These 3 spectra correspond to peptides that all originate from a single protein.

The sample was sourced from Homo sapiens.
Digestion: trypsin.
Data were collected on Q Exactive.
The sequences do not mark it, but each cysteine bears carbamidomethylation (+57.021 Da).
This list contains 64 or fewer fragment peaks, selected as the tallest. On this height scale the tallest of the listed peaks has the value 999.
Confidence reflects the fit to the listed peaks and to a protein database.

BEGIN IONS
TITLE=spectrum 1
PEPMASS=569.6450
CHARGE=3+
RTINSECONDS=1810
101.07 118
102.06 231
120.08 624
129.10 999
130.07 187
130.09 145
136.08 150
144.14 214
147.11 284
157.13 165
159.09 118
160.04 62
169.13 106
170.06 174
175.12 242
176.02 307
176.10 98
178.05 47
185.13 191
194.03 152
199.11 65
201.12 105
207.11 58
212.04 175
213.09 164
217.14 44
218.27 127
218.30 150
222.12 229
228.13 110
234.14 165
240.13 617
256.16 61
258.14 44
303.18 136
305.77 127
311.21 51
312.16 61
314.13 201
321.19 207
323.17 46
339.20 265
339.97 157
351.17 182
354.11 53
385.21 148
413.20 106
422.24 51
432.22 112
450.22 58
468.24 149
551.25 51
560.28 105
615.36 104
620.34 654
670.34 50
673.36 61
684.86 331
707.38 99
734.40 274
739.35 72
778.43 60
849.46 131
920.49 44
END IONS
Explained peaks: [(101.07, "imm Q"), (102.06, "imm E"), (175.12, "y1"), (222.12, "b2-H2O"), (240.13, "b2"), (303.18, "y3"), (311.21, "a3"), (321.19, "b3-H2O"), (339.20, "b3"), (432.22, "y4"), (468.24, "b4"), (560.28, "y5"), (620.34, "y11²⁺"), (673.36, "y6"), (684.86, "y12²⁺"), (734.40, "y13²⁺")]
First choice: (pyro)-QKVEPLRAELQEGAR (prob. 99%)

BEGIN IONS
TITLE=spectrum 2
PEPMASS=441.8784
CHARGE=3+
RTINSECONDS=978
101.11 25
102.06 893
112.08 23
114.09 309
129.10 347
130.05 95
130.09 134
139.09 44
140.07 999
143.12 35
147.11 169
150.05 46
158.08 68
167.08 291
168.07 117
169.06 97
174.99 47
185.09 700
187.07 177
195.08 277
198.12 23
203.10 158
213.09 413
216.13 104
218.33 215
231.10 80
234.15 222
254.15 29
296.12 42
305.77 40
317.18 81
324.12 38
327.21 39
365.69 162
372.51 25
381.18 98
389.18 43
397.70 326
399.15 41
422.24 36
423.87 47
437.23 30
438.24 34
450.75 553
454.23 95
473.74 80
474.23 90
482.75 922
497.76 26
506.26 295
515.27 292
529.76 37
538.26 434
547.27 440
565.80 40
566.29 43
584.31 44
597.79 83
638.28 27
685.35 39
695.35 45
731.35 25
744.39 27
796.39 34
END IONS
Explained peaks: [(101.11, "imm K"), (102.06, "a1"), (129.10, "y1-H2O"), (130.09, "y1-NH3"), (147.11, "y1"), (169.06, "int. EG-H2O"), (187.07, "int. EG"), (203.10, "a2"), (213.09, "b2-H2O"), (216.13, "y2-H2O"), (231.10, "b2"), (234.15, "y2"), (317.18, "y3-CH4SO"), (327.21, "int. GLR"), (365.69, "y6-CH4SO²⁺"), (381.18, "y3"), (389.18, "y6-NH3²⁺"), (397.70, "y6²⁺"), (399.15, "b4-H2O"), (422.24, "y7-CH4SO²⁺"), (450.75, "y8-CH4SO²⁺"), (454.23, "y7²⁺"), (473.74, "y8-H2O²⁺"), (474.23, "y8-NH3²⁺"), (482.75, "y8²⁺"), (515.27, "y9-CH4SO²⁺"), (538.26, "y9-H2O²⁺"), (547.27, "y9²⁺"), (565.80, "y10-CH4SO²⁺"), (566.29, "y10-CH4SO²⁺ 13C"), (597.79, "y10²⁺"), (638.28, "y5"), (796.39, "b7-H2O")]
First choice: ETEGLRQEM(ox)SK (prob. 99%)

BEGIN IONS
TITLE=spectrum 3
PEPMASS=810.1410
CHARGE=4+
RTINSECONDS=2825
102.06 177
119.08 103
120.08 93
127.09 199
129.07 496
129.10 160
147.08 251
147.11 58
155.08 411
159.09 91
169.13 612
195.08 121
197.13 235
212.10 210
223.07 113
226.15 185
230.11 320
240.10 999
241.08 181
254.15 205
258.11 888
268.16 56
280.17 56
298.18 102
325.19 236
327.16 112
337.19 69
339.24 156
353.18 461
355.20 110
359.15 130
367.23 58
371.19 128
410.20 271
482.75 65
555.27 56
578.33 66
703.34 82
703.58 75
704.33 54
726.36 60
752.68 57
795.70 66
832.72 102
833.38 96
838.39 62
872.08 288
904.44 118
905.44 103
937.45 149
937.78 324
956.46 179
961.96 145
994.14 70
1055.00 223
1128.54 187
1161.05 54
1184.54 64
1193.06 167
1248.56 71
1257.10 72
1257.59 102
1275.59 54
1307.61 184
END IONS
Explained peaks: [(102.06, "a1"), (120.08, "imm F"), (127.09, "int. GP-CO"), (129.10, "y1-H2O"), (147.11, "y1"), (155.08, "int. GP"), (159.09, "imm W"), (169.13, "int. PV-CO"), (197.13, "int. PV"), (230.11, "a2"), (240.10, "b2-H2O"), (241.08, "b2-NH3"), (254.15, "int. GPV"), (258.11, "b2"), (268.16, "int. LGP"), (280.17, "int. PVT-H2O"), (298.18, "int. PVT"), (353.18, "b3-H2O"), (355.20, "int. GPVT"), (359.15, "int. TQE"), (367.23, "int. LGPV"), (371.19, "b3"), (410.20, "b4-H2O"), (482.75, "y8²⁺"), (555.27, "int. PVTQE"), (726.36, "y12²⁺"), (752.68, "y18³⁺"), (795.70, "y19³⁺"), (838.39, "y20³⁺"), (872.08, "y21³⁺"), (904.44, "y15²⁺"), (937.45, "y23³⁺"), (937.78, "y23³⁺ 13C"), (956.46, "y24³⁺"), (961.96, "y16²⁺"), (994.14, "y25³⁺"), (1055.00, "y17²⁺"), (1128.54, "y18²⁺"), (1184.54, "y19-NH3²⁺"), (1193.06, "y19²⁺"), (1248.56, "y20-NH3²⁺"), (1257.10, "y20²⁺"), (1307.61, "y21²⁺")]
First choice: EQLGPVTQEFWDNLEKETEGLRQEM(ox)SK (prob. 99%)

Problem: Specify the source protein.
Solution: Apolipoprotein A-I (APOA1, P02647).

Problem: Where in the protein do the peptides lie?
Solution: EQLGPVTQEFWDNLEKETEGLRQEMSK (86-112), ETEGLRQEMSK (102-112), QKVEPLRAELQEGAR (141-155).

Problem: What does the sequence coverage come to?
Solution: Residue count: 42 covered of 267 total (16%).